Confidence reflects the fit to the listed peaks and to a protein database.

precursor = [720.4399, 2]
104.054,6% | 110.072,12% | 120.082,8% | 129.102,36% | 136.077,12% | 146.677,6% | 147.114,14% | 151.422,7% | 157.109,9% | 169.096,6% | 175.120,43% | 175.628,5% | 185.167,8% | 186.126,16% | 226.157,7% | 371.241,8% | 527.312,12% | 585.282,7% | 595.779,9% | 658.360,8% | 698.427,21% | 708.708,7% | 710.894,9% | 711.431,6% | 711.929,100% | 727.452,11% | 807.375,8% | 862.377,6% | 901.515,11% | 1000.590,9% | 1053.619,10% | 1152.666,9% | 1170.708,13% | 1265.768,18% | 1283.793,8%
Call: RIGIVTSPTGAVLR
How sure: high, 99%
Modified residues: none
Formula: C63H114N20O18
Calculated monoisotopic mass: 1438.8620 Da
Precursor error: +2.3 ppm
Matched intensity: 54%
Bond coverage: 8 of 13
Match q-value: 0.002
Assignments:
- 175.120: y_1
- 901.515: y_9
- 1000.590: y_10
- 1170.708: y_12
- 1283.793: y_13
- 727.452: b_7
- 1053.619: b_11
- 527.312: b_11++
- 1152.666: b_12
- 1265.768: b_13
- 157.109: y_1-H2O
- 711.431: precursor-H2O++
- 711.929: precursor-NH3++

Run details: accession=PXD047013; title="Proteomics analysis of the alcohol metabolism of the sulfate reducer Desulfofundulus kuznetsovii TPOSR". Species sampled: Desulfofundulus sp. TPOSR. The protein sample was treated with trypsin for digestion. Peptides were fragmented with HCD and the spectra were recorded on Orbitrap Exploris 480.